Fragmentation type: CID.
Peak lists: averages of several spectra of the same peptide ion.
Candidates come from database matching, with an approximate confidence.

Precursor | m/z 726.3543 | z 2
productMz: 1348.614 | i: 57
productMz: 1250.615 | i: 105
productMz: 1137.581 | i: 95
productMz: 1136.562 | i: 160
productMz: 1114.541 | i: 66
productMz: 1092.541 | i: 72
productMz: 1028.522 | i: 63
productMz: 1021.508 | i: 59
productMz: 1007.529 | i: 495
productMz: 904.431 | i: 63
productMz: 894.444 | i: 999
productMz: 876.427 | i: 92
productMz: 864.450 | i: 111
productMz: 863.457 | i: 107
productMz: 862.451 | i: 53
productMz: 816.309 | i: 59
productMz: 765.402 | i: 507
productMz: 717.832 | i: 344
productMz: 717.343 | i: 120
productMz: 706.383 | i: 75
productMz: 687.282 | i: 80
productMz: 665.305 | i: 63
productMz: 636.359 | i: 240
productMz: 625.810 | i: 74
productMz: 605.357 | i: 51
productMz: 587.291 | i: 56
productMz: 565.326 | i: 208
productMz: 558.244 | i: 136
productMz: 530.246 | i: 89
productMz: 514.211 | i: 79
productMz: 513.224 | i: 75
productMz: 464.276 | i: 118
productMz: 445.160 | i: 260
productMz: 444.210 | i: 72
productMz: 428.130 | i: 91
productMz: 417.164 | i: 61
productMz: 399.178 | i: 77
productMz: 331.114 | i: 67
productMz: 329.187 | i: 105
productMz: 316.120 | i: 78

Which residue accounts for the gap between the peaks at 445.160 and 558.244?
For a gap of 113.084, the match is leucine or isoleucine (L/I), with residue mass 113.084.

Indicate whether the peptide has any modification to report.
No, none.

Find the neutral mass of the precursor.
A neutral mass of 1450.694 Da follows from (m/z − 1.00728) × 2.

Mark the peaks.
464.276: y4 | 565.326: y5 | 636.359: y6 | 765.402: y7 | 894.444: y8 | 1007.529: y9 | 1136.562: y10 | 1250.615: y11 | 625.810: y11^2+ | 316.120: b3 | 445.160: b4 | 558.244: b5 | 687.282: b6 | 876.427: y8-H2O | 428.130: b4-NH3 | 417.164: a4 | 530.246: a5 | 717.343: p-H2O^2+ | 717.832: p-NH3^2+ | 331.114: int(SNE) | 1137.581: y10 13C

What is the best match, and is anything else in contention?
1. NSNELEEATAFVK	99%

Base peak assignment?
The signal at m/z 894.444 corresponds to y8, namely the last 8 residues (EEATAFVK), charge 1+.

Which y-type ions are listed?
y4, y5, y6, y7, y8, y9, y10 and y11.

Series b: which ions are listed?
b3, b4, b5 and b6.